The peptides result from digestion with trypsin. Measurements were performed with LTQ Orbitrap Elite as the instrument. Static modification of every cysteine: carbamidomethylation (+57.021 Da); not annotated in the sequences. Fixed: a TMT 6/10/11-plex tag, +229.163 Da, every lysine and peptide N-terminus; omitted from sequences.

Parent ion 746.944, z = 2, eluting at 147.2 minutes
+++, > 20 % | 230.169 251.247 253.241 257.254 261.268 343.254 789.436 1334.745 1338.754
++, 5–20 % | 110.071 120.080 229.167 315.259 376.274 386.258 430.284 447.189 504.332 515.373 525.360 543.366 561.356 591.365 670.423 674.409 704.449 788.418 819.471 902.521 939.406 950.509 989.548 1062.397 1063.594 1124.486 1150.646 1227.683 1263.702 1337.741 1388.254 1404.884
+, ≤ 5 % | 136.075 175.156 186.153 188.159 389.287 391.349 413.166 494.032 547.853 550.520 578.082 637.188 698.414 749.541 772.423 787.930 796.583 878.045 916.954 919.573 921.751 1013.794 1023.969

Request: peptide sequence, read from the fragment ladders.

The precursor at m/z 746.944, charge 2+, has a neutral mass of 1491.873 Da.

Stepping through the y ions from the C-terminus, beginning from water plus a proton (19.018):
y1 376.274: +357.256 = K(+229.16)
y2 504.332: +128.058 = Q
y3 591.365: +87.033 = S
y4 704.449: +113.084 = L/I
y5 819.471: +115.022 = D
y6 950.509: +131.038 = M
y7 1063.594: +113.085 = L/I
Spacing between the final y ion and MH+: 429.29 = perhaps L/I + S, or T + V, after taking off the terminal +229.16 (order unknown)

The b series goes from the N-terminus, and its starting value is a proton (1.007):
b1 343.254: +342.247 = L/I with the terminal +229.16
b2 430.284: +87.030 = S
b3 543.366: +113.082 = L/I
b4 674.409: +131.043 = M
b5 789.436: +115.027 = D
b6 902.521: +113.085 = L/I
b7 989.548: +87.027 = S
What remains between the final b ion and the whole peptide (MH+, less water)? 485.32 = perhaps K(+229.16) + Q (order unknown)

Record: peptide ISLMDISQK, matched; mass 1491.874 Da, calculated. Caveat: nothing in these steps tells L from I.

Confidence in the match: 0.99
What each peak is: 230.169 [intact tag]; 789.436 [b5]; 343.254 [b1]; 704.449 [y4]; 902.521 [b6]; 315.259 [a1]; 430.284 [b2]; 591.365 [y3]; 674.409 [b4]; 950.509 [y6]; 543.366 [b3]; 989.548 [b7]; 504.332 [y2]; 376.274 [y1]; 515.373 [a3]; 1063.594 [y7]; 447.189 [int SLMD]; 819.471 [y5]; 525.360 [b3-H2O]